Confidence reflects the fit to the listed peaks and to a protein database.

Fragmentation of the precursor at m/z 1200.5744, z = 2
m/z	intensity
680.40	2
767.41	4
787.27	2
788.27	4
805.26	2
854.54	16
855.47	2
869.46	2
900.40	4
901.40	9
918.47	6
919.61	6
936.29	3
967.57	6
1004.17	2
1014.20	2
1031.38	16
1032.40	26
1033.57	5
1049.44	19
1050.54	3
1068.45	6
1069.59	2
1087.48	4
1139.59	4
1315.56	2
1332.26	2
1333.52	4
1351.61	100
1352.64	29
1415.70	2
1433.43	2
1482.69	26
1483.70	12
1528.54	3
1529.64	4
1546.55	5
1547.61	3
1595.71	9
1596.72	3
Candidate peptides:
1) ILYAN(deam)TQLMPDATISSSETGMR (confidence 55%)
2) ILYANTQ(deam)LMPDATISSSETGMR (confidence 30%)
Localization is not certain.
Taxon: Bacillus subtilis
Matched peaks (top candidate): 680.40 y6, 767.41 y7, 787.27 b7-H2O, 788.27 b7-NH3, 854.54 y8, 855.47 y8 13C, 900.40 b8-H2O, 901.40 b8-NH3, 918.47 b8, 967.57 y9, 1031.38 b9-H2O, 1032.40 b9-NH3, 1033.57 b9-NH3 13C, 1049.44 b9, 1068.45 y10, 1069.59 y10 13C, 1087.48 y20++, 1139.59 y11, 1315.56 b12-NH3, 1333.52 y13-H2O, 1351.61 y13, 1352.64 y13 13C, 1415.70 b13-H2O, 1482.69 y14, 1483.70 y14 13C, 1529.64 b14-NH3, 1595.71 y15, 1596.72 y15 13C

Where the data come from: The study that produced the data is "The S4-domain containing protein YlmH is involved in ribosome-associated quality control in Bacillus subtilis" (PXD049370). The sample was obtained from Bacillus subtilis subsp. subtilis str. 168. The study looks for new ribosome rescue factors in Bacillus subtilis and identifies YlmH as a ribosome-associated quality control factor. Proteomics of anti-FLAG pull-downs (YlmH-FLAG, other tagged proteins and an untagged control) confirmed that YlmH co-purifies with 50S ribosomal subunit proteins. Recorded for this sample: strain: 168; material: cells; medium: LB; extract: anti-FLAG affinity pull-down, in-gel tryptic digest. The proteins underwent trypsin digestion. The instrument used was Q Exactive Plus. The fragment scans are low resolution (about ±0.5 m/z).